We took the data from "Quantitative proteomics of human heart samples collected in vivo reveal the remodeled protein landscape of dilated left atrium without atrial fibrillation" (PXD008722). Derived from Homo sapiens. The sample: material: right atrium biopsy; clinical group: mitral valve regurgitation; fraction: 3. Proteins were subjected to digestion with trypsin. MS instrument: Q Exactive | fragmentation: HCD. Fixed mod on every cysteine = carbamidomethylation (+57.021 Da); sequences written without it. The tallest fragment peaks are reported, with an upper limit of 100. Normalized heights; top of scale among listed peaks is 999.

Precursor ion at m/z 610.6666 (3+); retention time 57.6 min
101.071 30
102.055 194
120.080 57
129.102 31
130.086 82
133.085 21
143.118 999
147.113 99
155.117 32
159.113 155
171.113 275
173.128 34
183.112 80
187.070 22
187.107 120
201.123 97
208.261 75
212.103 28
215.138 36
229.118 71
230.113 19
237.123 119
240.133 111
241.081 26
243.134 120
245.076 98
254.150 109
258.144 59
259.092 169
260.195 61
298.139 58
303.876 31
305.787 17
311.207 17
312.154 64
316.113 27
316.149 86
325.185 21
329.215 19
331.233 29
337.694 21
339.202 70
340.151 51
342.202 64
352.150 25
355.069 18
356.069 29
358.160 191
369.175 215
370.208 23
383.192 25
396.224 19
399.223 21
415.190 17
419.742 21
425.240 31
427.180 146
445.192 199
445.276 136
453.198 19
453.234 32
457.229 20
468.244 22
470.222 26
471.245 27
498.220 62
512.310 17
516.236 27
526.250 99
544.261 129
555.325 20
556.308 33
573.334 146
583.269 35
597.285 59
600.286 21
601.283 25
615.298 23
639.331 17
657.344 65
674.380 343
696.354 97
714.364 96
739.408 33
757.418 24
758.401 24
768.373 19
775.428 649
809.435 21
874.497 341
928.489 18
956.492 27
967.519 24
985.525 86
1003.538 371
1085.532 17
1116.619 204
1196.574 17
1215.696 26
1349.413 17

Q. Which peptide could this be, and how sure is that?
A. GISVEEVIEVTTQNALK
Estimated confidence: 99%
Also possible: none found

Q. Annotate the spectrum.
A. 101.071 [Imm-Q], 102.055 [Imm-E], 129.102 [y1-H2O], 130.086 [y1-NH3], 143.118 [a2], 147.113 [y1], 159.113 [internal-SV-CO], 171.113 [b2], 173.128 [internal-IS-CO], 183.112 [internal-IS-H2O], 187.107 [internal-SV], 201.123 [internal-IS], 212.103 [internal-TQ-H2O], 215.138 [internal-IE-CO], 229.118 [internal-VE], 230.113 [internal-TQ], 240.133 [b3-H2O], 241.081 [internal-EE-H2O], 243.134 [internal-IE], 258.144 [b3], 259.092 [internal-EE], 260.195 [y2], 298.139 [internal-SVE-H2O], 316.149 [internal-SVE], 331.233 [y3], 337.694 [y6(2+)], 339.202 [b4-H2O], 340.151 [internal-VEE-H2O], 342.202 [internal-EVI], 358.160 [internal-VEE], 415.190 [internal-TQNA], 445.192 [internal-SVEE], 445.276 [y4], 457.229 [internal-VEEV], 468.244 [b5-H2O], 471.245 [internal-EEVI], 556.308 [y5-NH3], 573.334 [y5], 597.285 [b6-H2O], 615.298 [b6], 674.380 [y6], 696.354 [b7-H2O], 714.364 [b7], 757.418 [y7-H2O], 758.401 [y7-NH3], 775.428 [y7], 809.435 [b8-H2O], 874.497 [y8], 956.492 [b9], 985.525 [y9-H2O], 1003.538 [y9], 1116.619 [y10], 1215.696 [y11]

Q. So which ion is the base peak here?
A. It is a2 at m/z 143.118: the first 2 residues (GI), charge 1+, minus CO.